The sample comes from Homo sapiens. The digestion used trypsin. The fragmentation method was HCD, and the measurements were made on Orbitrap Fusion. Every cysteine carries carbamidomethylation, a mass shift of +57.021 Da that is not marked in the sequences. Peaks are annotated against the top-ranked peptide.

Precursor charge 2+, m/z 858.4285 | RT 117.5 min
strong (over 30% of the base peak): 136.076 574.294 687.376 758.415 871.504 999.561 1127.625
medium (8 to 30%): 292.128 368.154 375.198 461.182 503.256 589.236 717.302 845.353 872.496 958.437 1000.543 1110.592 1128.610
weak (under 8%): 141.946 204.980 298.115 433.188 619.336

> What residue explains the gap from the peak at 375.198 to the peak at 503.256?
For a gap of 128.058, the match is glutamine (Q), with residue mass 128.059.

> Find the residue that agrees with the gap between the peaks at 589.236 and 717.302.
A difference of 128.066 is observed; it matches glutamine (Q), residue mass 128.059.

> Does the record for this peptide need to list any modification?
Yes. Mods: cyclisation to pyroglutamate on the N-terminus.

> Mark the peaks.
immonium Y = 136.076; internal YQ = 292.128; b(2) = 298.115; y(3) = 375.198; a(3) = 433.188; b(3) = 461.182; y(4) = 503.256; y(5) = 574.294; b(4) = 589.236; y(11)-H2O 2+ = 619.336; y(6) = 687.376; b(5) = 717.302; y(7) = 758.415; b(6) = 845.353; y(8) = 871.504; b(7) = 958.437; y(9) = 999.561; y(10)-NH3 = 1110.592; y(10) = 1127.625

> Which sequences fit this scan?
(-17.03)-QWYQQQLALAQEAR (confidence 99%)

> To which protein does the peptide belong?
Golgin subfamily A member 3 (GOLGA3, Q08378), residues 576 to 589.